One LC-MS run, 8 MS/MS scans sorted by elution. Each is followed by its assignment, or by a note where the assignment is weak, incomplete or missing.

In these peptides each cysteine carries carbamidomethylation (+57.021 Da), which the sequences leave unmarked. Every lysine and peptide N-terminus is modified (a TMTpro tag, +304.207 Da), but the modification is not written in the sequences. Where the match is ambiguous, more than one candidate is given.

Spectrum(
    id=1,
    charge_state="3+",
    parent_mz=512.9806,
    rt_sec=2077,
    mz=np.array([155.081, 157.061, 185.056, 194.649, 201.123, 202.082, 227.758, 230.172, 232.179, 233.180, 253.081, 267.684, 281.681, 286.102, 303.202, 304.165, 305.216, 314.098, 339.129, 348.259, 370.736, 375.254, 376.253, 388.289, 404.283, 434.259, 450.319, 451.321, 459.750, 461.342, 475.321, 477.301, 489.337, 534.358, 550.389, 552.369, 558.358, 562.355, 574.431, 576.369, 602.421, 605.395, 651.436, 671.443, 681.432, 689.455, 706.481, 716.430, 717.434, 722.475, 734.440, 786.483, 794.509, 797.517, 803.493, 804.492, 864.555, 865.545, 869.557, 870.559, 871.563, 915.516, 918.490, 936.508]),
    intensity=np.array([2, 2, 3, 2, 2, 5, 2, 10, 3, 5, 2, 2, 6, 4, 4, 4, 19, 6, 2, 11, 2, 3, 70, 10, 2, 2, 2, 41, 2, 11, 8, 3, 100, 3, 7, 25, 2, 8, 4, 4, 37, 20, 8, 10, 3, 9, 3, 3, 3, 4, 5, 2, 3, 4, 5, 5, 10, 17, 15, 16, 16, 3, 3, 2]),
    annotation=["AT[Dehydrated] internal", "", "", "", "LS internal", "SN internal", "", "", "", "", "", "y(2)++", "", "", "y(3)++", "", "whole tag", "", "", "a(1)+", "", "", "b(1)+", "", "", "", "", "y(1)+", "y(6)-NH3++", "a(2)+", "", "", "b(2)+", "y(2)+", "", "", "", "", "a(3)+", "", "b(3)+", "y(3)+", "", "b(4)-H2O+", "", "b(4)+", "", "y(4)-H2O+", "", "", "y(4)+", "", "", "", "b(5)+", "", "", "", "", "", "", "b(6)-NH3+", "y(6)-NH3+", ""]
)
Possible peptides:
* AILSNEAT[Dehydrated]K: 0.45
* AILSNE[Dehydrated]ATK: 0.05
The peaks do not settle the modification site.

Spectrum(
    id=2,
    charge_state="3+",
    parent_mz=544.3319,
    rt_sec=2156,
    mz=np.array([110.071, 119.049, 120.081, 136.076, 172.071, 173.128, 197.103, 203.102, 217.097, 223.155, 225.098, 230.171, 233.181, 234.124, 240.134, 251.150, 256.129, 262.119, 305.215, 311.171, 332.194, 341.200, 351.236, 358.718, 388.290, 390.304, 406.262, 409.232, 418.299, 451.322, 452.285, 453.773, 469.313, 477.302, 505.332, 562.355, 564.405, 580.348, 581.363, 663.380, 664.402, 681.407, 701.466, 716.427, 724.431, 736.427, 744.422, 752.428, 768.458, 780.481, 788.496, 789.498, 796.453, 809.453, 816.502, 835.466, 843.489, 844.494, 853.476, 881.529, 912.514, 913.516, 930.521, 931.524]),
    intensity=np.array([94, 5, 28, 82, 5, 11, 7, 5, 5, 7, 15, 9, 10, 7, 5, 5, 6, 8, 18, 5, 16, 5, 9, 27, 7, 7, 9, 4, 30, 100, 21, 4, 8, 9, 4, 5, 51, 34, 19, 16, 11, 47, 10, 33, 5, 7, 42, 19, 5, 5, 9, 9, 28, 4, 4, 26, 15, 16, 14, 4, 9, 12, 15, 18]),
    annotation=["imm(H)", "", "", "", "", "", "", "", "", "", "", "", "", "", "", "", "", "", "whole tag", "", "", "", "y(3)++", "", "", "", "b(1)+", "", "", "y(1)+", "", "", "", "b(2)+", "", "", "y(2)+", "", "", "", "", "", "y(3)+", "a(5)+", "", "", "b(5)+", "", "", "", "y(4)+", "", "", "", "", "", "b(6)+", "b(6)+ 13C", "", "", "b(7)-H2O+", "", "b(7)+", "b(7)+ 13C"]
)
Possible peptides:
* TAD[Dehydrated]GIVSHLK: 0.85

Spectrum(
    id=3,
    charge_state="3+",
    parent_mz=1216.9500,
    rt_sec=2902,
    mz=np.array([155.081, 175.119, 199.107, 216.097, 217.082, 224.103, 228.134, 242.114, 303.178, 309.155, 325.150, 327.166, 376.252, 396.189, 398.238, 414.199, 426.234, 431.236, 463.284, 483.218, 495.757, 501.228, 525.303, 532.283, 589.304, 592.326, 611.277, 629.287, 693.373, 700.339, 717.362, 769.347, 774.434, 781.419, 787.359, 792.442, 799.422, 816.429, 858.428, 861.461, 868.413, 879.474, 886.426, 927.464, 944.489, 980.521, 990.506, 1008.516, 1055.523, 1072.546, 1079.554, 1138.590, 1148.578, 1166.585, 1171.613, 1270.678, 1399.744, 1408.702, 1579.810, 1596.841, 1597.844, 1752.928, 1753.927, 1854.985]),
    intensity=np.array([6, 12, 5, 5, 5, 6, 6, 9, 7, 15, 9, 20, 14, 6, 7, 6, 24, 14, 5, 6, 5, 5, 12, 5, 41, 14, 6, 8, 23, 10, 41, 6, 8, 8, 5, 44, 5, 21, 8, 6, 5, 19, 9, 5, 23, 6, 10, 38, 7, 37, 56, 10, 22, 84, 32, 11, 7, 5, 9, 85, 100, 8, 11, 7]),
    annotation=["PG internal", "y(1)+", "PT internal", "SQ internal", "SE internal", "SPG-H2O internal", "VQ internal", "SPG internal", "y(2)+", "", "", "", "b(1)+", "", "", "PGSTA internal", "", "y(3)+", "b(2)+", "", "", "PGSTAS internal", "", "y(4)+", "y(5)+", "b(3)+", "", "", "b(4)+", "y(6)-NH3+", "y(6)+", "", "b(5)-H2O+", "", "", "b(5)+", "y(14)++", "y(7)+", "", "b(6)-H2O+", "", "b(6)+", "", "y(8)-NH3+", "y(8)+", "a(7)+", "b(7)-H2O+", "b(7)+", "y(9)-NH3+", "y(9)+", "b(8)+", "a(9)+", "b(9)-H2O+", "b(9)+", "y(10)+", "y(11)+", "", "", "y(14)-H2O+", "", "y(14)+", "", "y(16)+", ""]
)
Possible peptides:
* ASETVSEASPGSTASQTGVPTQ[Deamidated]VVQQVQGTQQR: 0.55
* ASETVSEASPGSTASQTGVPTQVVQQVQGTQQR isolated at M+1: 0.30
* ASETVSEASPGSTASQ[Deamidated]TGVPTQVVQQVQGTQQR: 0.10

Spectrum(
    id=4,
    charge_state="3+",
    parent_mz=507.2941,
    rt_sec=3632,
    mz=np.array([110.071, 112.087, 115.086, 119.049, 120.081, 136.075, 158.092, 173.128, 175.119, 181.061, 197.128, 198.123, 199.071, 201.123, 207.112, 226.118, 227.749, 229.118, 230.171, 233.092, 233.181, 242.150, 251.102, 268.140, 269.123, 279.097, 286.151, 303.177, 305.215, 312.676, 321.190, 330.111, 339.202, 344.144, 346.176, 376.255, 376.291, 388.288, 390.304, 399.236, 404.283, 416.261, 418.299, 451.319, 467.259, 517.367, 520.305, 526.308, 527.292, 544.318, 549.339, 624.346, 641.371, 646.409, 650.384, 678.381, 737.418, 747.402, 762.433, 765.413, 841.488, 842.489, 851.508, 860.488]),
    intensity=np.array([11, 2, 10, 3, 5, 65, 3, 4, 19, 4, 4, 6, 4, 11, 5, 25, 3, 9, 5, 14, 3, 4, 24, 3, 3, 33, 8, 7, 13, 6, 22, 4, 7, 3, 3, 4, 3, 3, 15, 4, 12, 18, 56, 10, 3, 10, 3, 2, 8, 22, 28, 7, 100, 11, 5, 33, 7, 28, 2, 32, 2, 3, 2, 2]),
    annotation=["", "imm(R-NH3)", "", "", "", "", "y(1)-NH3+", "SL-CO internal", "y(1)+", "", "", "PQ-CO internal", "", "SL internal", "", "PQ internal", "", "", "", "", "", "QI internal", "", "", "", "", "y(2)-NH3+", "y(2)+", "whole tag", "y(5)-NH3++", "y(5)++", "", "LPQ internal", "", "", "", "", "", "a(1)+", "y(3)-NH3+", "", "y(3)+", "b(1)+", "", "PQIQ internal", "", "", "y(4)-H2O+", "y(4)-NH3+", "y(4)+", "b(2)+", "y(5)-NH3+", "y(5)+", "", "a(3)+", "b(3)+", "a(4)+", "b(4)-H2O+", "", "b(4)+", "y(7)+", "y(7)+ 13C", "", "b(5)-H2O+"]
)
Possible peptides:
* IMESLPQIQR isolated at M+1: 0.99

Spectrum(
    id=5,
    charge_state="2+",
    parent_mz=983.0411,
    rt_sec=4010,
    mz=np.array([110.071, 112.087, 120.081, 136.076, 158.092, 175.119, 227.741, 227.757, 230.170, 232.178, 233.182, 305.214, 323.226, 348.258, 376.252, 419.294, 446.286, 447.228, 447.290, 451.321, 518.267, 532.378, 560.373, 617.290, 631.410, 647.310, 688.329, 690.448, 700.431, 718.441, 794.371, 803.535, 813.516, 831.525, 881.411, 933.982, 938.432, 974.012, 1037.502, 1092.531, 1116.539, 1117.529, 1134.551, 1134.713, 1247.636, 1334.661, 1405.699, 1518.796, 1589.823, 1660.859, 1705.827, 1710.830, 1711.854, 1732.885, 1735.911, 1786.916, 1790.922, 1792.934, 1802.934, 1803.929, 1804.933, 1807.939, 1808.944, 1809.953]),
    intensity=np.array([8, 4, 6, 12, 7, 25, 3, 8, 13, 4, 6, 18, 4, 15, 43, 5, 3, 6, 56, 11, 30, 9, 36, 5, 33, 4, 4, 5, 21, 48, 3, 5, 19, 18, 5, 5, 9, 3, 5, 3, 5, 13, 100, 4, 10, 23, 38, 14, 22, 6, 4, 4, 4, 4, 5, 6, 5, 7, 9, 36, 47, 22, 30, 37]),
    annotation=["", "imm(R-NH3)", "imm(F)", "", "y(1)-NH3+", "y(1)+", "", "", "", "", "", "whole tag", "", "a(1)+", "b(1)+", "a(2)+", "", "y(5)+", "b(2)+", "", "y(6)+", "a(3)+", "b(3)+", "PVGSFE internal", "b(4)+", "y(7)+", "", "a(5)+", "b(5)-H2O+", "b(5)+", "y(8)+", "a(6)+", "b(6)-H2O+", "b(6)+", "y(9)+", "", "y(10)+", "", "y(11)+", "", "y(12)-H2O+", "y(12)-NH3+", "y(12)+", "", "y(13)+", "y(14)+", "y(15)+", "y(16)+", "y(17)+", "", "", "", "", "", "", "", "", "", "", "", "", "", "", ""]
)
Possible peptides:
* AAIASIPVGSFEAGASGR: 0.99

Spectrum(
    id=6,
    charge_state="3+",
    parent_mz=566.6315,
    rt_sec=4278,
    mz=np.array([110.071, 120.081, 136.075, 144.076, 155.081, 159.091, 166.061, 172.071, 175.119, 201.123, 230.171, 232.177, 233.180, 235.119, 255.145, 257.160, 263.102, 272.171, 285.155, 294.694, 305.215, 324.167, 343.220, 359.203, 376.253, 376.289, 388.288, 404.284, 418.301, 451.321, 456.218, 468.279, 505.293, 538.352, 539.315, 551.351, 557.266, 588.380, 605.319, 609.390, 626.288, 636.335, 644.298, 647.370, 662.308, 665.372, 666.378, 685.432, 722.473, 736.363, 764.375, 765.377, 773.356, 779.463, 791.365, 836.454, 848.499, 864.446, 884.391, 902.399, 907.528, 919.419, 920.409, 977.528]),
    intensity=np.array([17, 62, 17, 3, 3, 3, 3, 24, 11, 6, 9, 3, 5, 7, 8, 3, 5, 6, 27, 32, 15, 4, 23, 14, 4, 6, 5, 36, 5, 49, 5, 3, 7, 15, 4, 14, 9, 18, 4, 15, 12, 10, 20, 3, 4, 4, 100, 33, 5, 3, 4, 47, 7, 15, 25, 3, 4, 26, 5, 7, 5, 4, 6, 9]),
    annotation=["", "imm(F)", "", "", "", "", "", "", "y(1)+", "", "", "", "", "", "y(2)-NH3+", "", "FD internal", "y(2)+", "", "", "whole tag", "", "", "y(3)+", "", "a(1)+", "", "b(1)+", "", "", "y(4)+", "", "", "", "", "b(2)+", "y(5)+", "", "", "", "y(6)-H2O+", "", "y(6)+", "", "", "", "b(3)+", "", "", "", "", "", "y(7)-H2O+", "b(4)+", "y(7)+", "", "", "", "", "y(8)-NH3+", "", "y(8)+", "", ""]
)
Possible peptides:
* VFDLQFSTD[Dehydrated]SPR: 0.60
* VFDLQFST[Dehydrated]DSPR: 0.20
* VFDLQFSTDS[Dehydrated]PR: 0.05
The peaks do not settle the modification site.

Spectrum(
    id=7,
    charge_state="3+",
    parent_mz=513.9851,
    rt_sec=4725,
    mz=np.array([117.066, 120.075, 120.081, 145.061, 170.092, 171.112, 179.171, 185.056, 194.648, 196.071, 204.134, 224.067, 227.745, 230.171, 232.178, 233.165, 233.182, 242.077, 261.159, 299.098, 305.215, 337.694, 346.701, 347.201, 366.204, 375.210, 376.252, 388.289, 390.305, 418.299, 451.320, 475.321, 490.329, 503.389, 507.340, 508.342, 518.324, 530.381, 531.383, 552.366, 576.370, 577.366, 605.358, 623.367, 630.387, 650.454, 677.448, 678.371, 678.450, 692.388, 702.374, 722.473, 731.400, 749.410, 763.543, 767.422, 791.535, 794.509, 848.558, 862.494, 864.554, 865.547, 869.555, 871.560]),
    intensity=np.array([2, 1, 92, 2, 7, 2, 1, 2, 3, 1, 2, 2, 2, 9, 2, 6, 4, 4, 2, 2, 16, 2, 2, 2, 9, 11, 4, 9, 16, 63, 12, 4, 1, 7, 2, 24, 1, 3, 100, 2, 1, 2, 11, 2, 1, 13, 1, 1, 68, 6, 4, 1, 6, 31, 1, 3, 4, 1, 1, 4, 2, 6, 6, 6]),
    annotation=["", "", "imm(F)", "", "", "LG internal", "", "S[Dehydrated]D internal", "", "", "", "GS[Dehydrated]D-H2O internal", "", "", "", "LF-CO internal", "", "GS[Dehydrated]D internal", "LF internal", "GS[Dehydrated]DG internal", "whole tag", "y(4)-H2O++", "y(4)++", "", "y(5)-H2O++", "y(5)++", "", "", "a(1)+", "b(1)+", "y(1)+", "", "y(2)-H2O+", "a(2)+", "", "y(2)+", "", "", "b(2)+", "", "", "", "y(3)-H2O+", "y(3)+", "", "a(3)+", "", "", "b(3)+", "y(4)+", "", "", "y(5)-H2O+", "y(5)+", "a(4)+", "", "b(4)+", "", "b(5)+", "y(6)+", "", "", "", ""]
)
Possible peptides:
* LLFLGS[Dehydrated]DGK: 0.65
* LLFLGSD[Dehydrated]GK: 0.25
The peaks do not settle the modification site.

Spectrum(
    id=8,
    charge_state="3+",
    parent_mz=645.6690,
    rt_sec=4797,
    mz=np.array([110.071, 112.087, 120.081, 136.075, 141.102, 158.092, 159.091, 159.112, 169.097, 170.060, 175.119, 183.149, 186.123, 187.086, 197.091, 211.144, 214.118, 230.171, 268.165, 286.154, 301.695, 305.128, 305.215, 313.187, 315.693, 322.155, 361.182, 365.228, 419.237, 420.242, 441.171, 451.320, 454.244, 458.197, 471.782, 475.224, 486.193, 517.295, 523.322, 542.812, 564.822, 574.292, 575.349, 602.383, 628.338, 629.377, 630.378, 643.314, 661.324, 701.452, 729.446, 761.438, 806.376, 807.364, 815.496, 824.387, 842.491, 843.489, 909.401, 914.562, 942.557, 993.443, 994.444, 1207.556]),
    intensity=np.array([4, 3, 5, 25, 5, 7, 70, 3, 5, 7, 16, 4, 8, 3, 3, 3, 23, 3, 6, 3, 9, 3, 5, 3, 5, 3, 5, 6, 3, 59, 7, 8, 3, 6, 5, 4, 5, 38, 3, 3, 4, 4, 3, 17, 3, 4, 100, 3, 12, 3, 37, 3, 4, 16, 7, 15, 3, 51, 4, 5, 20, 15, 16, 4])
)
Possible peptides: unidentified

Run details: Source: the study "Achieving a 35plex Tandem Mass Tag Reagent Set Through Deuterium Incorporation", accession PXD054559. organism=Homo sapiens. Conditions of this sample: material: cells. Proteins were digested with trypsin. How were the ions fragmented? By HCD.